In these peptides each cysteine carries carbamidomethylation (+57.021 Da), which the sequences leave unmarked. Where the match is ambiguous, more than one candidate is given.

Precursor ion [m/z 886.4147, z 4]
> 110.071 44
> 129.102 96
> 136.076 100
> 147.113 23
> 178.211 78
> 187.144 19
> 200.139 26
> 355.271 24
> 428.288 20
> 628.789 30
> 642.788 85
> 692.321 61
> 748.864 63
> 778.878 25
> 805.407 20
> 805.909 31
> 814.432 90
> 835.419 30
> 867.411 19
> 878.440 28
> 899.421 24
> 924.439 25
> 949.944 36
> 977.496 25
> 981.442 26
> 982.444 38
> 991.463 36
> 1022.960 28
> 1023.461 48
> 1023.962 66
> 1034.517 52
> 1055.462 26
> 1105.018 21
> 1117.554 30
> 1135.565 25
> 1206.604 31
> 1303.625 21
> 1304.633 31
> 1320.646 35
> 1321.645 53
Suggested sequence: no confident match
Neutral mass: 3541.630 Da

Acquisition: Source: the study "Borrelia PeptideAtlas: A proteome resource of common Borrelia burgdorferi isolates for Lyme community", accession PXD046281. In terms of species, the sample is from Borreliella burgdorferi.